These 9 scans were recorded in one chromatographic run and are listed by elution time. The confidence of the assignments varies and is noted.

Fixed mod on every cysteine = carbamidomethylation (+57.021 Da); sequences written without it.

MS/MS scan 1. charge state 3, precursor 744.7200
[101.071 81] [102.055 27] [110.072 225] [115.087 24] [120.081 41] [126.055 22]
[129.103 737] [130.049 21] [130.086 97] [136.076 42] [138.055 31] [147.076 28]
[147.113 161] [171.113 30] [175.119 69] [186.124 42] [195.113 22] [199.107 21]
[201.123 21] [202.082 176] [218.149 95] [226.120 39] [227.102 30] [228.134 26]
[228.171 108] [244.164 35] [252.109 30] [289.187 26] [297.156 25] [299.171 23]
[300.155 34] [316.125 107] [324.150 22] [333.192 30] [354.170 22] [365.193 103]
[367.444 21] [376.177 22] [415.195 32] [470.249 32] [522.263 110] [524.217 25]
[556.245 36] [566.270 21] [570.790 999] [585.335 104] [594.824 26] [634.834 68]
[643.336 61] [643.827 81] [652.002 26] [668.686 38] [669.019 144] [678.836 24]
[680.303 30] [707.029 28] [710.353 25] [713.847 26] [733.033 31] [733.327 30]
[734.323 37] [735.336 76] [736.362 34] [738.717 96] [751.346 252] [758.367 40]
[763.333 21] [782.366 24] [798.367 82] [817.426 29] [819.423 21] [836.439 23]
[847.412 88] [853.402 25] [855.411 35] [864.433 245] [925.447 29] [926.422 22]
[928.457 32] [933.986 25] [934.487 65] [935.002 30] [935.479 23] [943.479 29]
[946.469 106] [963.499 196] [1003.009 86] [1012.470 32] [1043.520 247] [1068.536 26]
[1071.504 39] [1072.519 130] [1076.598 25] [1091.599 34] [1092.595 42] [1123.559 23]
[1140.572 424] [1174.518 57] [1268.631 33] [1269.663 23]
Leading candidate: INHSNNAIVKPPEMTPQAAAK selected as M+1
Chance of being right: 0.90
Close rivals: nothing close
Explained peaks: y1 (147.113) | y2 (218.149) | y3 (289.187) | y6 (585.335) | y8 (817.426) | y9 (946.469) | y10 (1043.520) | y10++ (522.263) | y11 (1140.572) | y11++ (570.790) | y12++ (634.834) | y18++ (933.986) | y19+++ (668.686) | b2 (228.134) | b3 (365.193) | b5 (566.270) | b6 (680.303) | b7 (751.346) | b7++ (376.177) | b8 (864.433) | b9 (963.499) | b10 (1091.599) | b11++ (594.824) | y1-H2O (129.103) | y1-NH3 (130.086) | y2-NH3 (201.123) | y9-H2O (928.457) | y11-NH3 (1123.559) | b7-H2O (733.327) | b7-NH3 (734.323) | b8-NH3 (847.412) | a8 (836.439) | prec-NH3+++ (738.717) | int. TP-CO (171.113) | int. PP (195.113) | int. TP (199.107) | int. SN (202.082) | int. PQ (226.120) | int. PE (227.102) | int. VK (228.171) | int. NH (252.109) | int. PQA (297.156) | int. NAI (299.171) | int. SNN (316.125) | int. PPEMT (556.245) | Imm-Q (101.071) | Imm-E (102.055) | Imm-H (110.072) | y19+++ isotope (669.019) | y18++ isotope (934.487) | b10 isotope (1092.595)

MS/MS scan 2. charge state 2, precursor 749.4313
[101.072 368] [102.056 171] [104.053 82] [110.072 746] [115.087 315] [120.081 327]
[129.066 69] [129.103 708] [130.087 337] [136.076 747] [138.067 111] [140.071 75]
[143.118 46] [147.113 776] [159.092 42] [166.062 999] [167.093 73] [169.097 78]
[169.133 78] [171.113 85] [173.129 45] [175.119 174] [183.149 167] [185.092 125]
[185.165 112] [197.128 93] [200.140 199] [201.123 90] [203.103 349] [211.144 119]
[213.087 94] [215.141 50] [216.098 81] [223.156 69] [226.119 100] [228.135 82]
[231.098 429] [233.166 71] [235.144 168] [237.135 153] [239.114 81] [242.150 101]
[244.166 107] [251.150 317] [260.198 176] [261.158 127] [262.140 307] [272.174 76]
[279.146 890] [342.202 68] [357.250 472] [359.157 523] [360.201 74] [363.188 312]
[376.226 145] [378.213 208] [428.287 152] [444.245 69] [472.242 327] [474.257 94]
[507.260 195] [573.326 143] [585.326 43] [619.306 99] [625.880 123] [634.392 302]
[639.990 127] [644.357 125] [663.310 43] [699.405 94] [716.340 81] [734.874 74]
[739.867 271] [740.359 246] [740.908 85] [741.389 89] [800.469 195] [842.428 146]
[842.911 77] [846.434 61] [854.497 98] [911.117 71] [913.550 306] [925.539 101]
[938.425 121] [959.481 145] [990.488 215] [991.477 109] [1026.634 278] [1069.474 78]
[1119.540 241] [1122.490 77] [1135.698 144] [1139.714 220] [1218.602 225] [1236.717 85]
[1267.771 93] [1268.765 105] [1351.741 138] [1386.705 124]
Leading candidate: TEQLIIRAPLTDK
Chance of being right: 0.99
Close rivals: nothing close
Explained peaks: y1 (147.113) | y2 (262.140) | y3 (363.188) | y5 (573.326) | y6 (644.357) | y7 (800.469) | y8 (913.550) | y9 (1026.634) | y10 (1139.714) | y11 (1267.771) | y11++ (634.392) | b2 (231.098) | b3 (359.157) | b4 (472.242) | b5 (585.326) | b8 (925.539) | b10 (1135.698) | y1-H2O (129.103) | y1-NH3 (130.087) | y11-NH3++ (625.880) | b2-H2O (213.087) | a2 (203.103) | a4 (444.245) | Imm-Q (101.072) | Imm-E (102.056) | y11 isotope (1268.765)

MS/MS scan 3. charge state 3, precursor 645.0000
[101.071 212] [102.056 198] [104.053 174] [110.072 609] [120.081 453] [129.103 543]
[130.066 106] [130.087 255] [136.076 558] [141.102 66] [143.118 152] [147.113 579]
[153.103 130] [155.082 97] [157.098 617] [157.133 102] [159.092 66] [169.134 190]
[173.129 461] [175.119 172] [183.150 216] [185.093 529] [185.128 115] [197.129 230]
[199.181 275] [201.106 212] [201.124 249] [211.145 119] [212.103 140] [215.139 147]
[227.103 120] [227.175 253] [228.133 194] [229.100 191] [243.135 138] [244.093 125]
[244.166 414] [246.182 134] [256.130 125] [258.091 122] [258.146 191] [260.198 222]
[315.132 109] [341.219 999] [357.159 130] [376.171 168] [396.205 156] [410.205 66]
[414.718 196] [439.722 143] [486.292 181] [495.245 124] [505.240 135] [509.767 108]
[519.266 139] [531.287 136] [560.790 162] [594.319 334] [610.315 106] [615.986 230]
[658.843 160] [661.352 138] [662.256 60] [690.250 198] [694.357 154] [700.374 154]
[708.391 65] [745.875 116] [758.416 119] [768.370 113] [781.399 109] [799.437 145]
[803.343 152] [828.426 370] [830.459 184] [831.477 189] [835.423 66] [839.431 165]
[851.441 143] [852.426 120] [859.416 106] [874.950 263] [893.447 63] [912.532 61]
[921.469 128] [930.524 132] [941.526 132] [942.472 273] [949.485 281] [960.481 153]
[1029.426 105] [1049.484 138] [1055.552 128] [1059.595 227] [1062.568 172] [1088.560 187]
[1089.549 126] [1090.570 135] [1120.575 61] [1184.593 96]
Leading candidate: SPAGSIVHELNPN(deam)FQPPK
Chance of being right: 0.50
Close rivals: SPAGSIVHELNPNFQ(deam)PPK (0.50)
Too few site-determining ions to place the modification firmly.
Explained peaks (best match): y1 (147.113) | y2 (244.166) | y3 (341.219) | y7 (828.426) | y7++ (414.718) | y8 (942.472) | y9 (1055.552) | y10 (1184.593) | y15++ (839.431) | y16++ (874.950) | y17+++ (615.986) | b2 (185.093) | b3 (256.130) | b9++ (439.722) | y1-H2O (129.103) | y1-NH3 (130.087) | b7-H2O (594.319) | a2 (157.098) | a3 (228.133) | int. GSI (258.146) | Imm-Q (101.071) | Imm-E (102.056) | Imm-H (110.072) | Imm-F (120.081)

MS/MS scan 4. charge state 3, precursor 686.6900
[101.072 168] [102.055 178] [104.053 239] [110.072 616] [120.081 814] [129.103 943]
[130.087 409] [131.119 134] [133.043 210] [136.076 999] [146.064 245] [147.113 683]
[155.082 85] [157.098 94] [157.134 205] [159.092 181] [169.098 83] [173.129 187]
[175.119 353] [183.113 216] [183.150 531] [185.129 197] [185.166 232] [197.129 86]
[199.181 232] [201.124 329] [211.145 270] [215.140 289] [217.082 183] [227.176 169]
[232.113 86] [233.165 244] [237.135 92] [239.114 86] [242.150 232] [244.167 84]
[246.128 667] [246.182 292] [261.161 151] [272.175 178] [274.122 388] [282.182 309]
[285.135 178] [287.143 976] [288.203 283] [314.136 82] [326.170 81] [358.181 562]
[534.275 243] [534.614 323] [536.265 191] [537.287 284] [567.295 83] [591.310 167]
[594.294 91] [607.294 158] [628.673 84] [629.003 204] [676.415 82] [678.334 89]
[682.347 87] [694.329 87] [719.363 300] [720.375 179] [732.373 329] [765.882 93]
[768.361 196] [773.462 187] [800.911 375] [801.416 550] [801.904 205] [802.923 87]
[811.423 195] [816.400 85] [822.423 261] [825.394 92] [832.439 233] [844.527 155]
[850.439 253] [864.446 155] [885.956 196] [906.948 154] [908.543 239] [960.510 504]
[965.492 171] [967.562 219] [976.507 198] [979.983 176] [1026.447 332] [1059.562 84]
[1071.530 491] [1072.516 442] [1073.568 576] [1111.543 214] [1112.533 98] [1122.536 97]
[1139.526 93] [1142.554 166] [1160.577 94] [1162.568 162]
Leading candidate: (carb)-MLAVHFDKPGGPENLYVK
Chance of being right: 0.99
Close rivals: nothing close
Explained peaks: y1 (147.113) | y2 (246.182) | y9 (976.507) | y10 (1073.568) | y10++ (537.287) | y13++ (732.373) | y14++ (800.911) | y15++ (850.439) | y15+++ (567.295) | y16++ (885.956) | y17+++ (628.673) | b15++ (825.394) | b16++ (906.948) | y1-H2O (129.103) | y1-NH3 (130.087) | b10-NH3 (1122.536) | b15-H2O++ (816.400) | Imm-E (102.055) | Imm-M (104.053) | Imm-H (110.072) | Imm-F (120.081) | Imm-Y (136.076) | y14++ isotope (801.416)

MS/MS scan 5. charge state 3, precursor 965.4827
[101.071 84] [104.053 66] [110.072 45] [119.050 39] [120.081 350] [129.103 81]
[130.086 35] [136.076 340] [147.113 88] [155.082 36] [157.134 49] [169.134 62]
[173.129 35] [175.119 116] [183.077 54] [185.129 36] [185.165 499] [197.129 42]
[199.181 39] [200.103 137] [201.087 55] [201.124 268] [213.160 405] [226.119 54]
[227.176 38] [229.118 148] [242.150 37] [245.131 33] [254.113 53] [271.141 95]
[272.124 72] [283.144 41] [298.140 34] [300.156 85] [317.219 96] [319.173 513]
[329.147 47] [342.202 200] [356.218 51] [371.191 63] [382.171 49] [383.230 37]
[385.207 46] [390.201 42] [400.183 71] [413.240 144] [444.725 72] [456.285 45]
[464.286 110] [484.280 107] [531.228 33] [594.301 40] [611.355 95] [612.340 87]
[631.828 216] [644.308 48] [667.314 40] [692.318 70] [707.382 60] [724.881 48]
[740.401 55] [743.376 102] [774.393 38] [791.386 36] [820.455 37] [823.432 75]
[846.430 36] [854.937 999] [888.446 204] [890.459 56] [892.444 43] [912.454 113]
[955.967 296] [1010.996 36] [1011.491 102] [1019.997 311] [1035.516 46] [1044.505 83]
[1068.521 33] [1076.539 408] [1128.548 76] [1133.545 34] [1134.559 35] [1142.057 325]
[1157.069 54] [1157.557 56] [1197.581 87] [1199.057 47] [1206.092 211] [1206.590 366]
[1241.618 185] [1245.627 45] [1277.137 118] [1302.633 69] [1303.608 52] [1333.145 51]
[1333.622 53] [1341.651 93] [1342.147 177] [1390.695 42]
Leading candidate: LVQ(deam)AAQMLQSDPYSVPARDYLIDGSR
Chance of being right: 0.99
Close rivals: nothing close
Explained peaks: y1 (175.119) | y3 (319.173) | y7 (823.432) | y11++ (631.828) | y13++ (724.881) | y15++ (854.937) | y16++ (912.454) | y17++ (955.967) | y18++ (1019.997) | y19++ (1076.539) | y20++ (1142.057) | y21++ (1206.092) | y22++ (1241.618) | y23++ (1277.137) | y24++ (1341.651) | b2 (213.160) | b3 (342.202) | b4 (413.240) | b5 (484.280) | b6 (612.340) | b7 (743.376) | y11-NH3 (1245.627) | y15-NH3++ (846.430) | y18-H2O++ (1010.996) | y18-NH3++ (1011.491) | y20-NH3++ (1133.545) | y21-NH3++ (1197.581) | y24-NH3++ (1333.145) | a2 (185.165) | a5 (456.285) | int. VP-CO (169.134) | int. VP (197.129) | int. LI-CO (199.181) | int. AQ (200.103) | int. Q(deam)A (201.087) | int. VQ(deam)-CO (201.124) | int. LI (227.176) | int. VQ(deam) (229.118) | int. LQ (242.150) | int. ML (245.131) | int. AAQ (271.141) | int. Q(deam)AA (272.124) | int. VQ(deam)A (300.156) | int. VQ(deam)AA (371.191) | int. Q(deam)AAQ (400.183) | Imm-Q (101.071) | Imm-M (104.053) | Imm-Y (136.076) | y21++ isotope (1206.590) | y24++ isotope (1342.147)

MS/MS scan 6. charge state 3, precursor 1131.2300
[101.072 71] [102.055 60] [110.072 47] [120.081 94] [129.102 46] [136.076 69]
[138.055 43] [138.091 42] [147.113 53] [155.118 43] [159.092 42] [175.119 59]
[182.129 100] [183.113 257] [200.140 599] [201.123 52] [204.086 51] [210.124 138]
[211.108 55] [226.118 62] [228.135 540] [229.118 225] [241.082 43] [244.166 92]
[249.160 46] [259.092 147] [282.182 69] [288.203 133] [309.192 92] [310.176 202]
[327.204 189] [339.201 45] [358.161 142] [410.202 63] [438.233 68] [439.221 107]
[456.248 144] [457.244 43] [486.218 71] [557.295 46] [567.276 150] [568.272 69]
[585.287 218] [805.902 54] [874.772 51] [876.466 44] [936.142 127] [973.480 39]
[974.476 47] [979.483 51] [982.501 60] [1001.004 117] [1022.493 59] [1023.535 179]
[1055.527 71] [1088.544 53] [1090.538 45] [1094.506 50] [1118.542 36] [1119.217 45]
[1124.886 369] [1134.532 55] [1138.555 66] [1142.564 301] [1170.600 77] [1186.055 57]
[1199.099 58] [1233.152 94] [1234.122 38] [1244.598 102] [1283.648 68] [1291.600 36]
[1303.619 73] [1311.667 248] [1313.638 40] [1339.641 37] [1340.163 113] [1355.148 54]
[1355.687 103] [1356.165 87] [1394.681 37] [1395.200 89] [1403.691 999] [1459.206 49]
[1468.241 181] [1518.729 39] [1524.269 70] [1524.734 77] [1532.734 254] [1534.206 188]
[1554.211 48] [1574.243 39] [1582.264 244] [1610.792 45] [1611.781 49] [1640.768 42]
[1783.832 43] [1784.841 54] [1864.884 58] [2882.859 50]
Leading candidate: QVVEEPSPQLPADRFSPEFVDFTAQCLRK selected as M+1
Chance of being right: 0.90
Close rivals: nothing close
Explained peaks: y1 (147.113) | y7 (876.466) | y8 (1023.535) | y9 (1138.555) | y13 (1610.792) | y13++ (805.902) | y16++ (1001.004) | y19++ (1142.564) | y20++ (1199.099) | y22++ (1311.667) | y24++ (1403.691) | y25++ (1468.241) | y26++ (1532.734) | y27++ (1582.264) | b2 (228.135) | b3 (327.204) | b4 (456.248) | b5 (585.287) | y1-H2O (129.102) | y24-H2O++ (1394.681) | y24-NH3++ (1395.200) | y25-H2O++ (1459.206) | b2-H2O (210.124) | b2-NH3 (211.108) | b3-H2O (309.192) | b3-NH3 (310.176) | b4-H2O (438.233) | b4-NH3 (439.221) | b5-H2O (567.276) | b5-NH3 (568.272) | b10-NH3 (1090.538) | b20-NH3++ (1118.542) | a1 (101.072) | a2 (200.140) | a5 (557.295) | prec-H2O+++ (1124.886) | int. VE-CO (201.123) | int. PQ (226.118) | int. VE (229.118) | int. EE-H2O (241.082) | int. EE (259.092) | int. LPA (282.182) | int. PQL (339.201) | int. VEE (358.161) | int. PSPQ (410.202) | Imm-E (102.055) | Imm-F (120.081)

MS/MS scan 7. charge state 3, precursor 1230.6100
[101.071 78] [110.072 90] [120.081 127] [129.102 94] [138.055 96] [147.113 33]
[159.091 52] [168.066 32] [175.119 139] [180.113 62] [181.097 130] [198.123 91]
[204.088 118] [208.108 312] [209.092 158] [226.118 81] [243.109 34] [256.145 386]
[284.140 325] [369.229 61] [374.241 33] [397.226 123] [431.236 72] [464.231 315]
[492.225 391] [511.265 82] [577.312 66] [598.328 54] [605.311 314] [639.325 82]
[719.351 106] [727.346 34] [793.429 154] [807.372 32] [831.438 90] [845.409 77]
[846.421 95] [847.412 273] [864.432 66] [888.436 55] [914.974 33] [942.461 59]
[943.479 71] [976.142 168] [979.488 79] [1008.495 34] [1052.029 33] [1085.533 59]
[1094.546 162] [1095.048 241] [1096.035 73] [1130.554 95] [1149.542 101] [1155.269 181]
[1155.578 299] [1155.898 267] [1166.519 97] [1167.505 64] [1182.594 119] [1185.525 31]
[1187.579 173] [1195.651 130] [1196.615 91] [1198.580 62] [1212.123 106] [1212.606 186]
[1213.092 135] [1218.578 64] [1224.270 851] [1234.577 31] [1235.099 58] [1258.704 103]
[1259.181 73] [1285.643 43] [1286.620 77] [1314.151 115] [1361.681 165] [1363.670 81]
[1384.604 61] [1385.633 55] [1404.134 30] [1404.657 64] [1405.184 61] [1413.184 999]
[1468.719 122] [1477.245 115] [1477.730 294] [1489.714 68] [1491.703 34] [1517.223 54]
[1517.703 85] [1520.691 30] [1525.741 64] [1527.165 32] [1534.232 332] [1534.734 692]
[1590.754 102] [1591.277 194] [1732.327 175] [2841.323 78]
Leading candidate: QPPWLNQPTGFYASSSVQDFSRPPPQLVSTSNR selected as M+1
Chance of being right: 0.90
Close rivals: nothing close
Explained peaks: y1 (175.119) | y11 (1195.651) | y11++ (598.328) | y14++ (793.429) | y16++ (914.974) | y20++ (1095.048) | y21++ (1130.554) | y22++ (1212.123) | y23++ (1285.643) | y24++ (1314.151) | y26++ (1413.184) | y27++ (1477.245) | y28++ (1534.232) | y31++ (1732.327) | b2 (226.118) | b7 (864.432) | y26-NH3++ (1404.657) | y27-NH3++ (1468.719) | y28-NH3++ (1525.741) | b2-H2O (208.108) | b2-NH3 (209.092) | b4-NH3 (492.225) | b5-NH3 (605.311) | b6-NH3 (719.351) | b7-H2O (846.421) | b7-NH3 (847.412) | b8-H2O (943.479) | a1 (101.071) | a2 (198.123) | prec-H2O+++ (1224.270) | int. NQ (243.109) | int. PW-CO (256.145) | int. PW (284.140) | int. PWL (397.226) | int. PWLN (511.265) | int. PWLNQ (639.325) | Imm-F (120.081) | Imm-W (159.091) | y28++ isotope (1534.734)

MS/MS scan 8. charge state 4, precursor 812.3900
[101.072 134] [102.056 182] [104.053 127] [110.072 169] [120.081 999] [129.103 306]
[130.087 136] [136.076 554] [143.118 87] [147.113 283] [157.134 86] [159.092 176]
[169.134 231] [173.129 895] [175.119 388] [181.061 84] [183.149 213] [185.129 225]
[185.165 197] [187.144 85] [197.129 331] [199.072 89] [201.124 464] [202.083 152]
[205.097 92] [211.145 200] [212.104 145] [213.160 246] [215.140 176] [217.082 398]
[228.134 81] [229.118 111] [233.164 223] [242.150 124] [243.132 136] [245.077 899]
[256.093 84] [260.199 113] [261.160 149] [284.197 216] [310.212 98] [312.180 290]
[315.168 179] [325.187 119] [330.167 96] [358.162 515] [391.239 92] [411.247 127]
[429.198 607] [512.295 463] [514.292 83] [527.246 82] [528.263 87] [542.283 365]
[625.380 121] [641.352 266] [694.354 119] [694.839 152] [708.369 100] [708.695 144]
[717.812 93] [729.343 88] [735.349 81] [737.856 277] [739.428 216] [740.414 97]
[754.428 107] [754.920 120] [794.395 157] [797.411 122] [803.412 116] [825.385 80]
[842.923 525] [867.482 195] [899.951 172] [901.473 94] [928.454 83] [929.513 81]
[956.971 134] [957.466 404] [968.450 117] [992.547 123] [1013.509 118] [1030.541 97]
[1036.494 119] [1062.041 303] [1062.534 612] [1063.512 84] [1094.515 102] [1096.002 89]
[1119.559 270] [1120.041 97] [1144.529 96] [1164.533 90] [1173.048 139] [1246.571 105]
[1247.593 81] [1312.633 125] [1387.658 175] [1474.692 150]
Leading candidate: DEIALVLFGTDGTDNPLSGGDQYQNITVHR selected as M+1
Chance of being right: 0.90
Close rivals: nothing close
Explained peaks: y1 (175.119) | y2 (312.180) | y3 (411.247) | y4 (512.295) | y5 (625.380) | y6 (739.428) | y7 (867.482) | y8 (1030.541) | y12 (1387.658) | y13 (1474.692) | y13++ (737.856) | y14++ (794.395) | y15++ (842.923) | y16++ (899.951) | y17++ (957.466) | y19++ (1036.494) | y21++ (1144.529) | y22++ (1173.048) | y23++ (1246.571) | b2 (245.077) | b3 (358.162) | b4 (429.198) | b5 (542.283) | b6 (641.352) | b7 (754.428) | y8-NH3 (1013.509) | y11-H2O (1312.633) | y13-NH3++ (729.343) | y22-NH3++ (1164.533) | a2 (217.082) | a3 (330.167) | a5 (514.292) | int. IA-CO (157.134) | int. LS-CO (173.129) | int. PL-CO (183.149) | int. IA (185.129) | int. LV-CO (185.165) | int. IT-CO (187.144) | int. IT-H2O (197.129) | int. LS (201.124) | int. SGG (202.083) | int. FG (205.097) | int. PL (211.145) | int. NP (212.104) | int. LV (213.160) | int. IT (215.140) | int. NI (228.134) | int. LF-CO (233.164) | int. LF (261.160) | int. ALV (284.197) | int. LSGG (315.168) | int. NPL (325.187) | int. PLSGGD (527.246) | Imm-Q (101.072) | Imm-E (102.056) | Imm-H (110.072) | Imm-F (120.081) | Imm-Y (136.076)

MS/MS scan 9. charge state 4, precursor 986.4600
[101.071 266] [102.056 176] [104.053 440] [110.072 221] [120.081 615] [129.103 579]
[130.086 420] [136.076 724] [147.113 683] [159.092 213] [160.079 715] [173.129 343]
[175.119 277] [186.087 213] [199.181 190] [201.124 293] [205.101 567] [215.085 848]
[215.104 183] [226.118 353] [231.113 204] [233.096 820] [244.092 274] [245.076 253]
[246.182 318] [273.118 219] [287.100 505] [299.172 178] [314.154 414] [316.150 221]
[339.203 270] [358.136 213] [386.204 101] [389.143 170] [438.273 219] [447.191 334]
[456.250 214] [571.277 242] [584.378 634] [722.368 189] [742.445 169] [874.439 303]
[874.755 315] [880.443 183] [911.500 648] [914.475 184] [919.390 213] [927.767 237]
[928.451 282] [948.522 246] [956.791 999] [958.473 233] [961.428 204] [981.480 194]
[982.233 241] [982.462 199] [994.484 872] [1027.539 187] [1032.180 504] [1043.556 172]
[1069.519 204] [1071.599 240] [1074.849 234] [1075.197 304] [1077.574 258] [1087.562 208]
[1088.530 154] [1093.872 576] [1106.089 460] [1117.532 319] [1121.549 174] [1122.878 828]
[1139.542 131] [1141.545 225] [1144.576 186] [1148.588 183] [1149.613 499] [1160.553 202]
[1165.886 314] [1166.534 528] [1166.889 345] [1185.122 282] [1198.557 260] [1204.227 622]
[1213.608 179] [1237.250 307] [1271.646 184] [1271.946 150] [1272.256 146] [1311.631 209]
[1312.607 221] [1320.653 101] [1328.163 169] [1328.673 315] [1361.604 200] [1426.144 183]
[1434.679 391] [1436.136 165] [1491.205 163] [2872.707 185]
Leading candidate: MTVDESGQLISCSMDDTVRYTSLMLRDYSGQGVVK selected as M+1
Chance of being right: 0.55
Close rivals: MTVDESGQLISCSMDDTVRYTSLMLRDYSGQ(deam)GVVK (0.25); MTVDESGQ(deam)LISCSMDDTVRYTSLMLRDYSGQGVVK (0.10)
Explained peaks (best match): y1 (147.113) | y2 (246.182) | y3++ (173.129) | y20++ (1144.576) | y23+++ (874.439) | y24+++ (927.767) | y25++ (1434.679) | y25+++ (956.791) | y26++ (1491.205) | y26+++ (994.484) | y27+++ (1032.180) | y28+++ (1074.849) | y29+++ (1093.872) | y30+++ (1122.878) | y31+++ (1165.886) | y32+++ (1204.227) | y33+++ (1237.250) | b2 (233.096) | b4 (447.191) | b9 (961.428) | y1-H2O (129.103) | y1-NH3 (130.086) | y18-H2O++ (1027.539) | y25-NH3++ (1426.144) | b2-H2O (215.085) | b3-H2O (314.154) | a2 (205.101) | int. GQ (186.087) | int. TV (201.124) | int. VD (215.104) | int. DE (245.076) | int. SGQ (273.118) | int. GQL (299.172) | int. TVD (316.150) | int. SGQL (386.204) | Imm-Q (101.071) | Imm-E (102.056) | Imm-M (104.053) | Imm-Y (136.076)

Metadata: This one is from Homo sapiens. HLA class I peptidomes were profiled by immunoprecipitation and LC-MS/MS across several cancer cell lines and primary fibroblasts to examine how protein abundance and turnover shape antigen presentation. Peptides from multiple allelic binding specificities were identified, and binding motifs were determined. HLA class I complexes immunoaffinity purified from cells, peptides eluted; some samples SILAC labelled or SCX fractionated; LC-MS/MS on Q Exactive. Peptide fragmentation: HCD.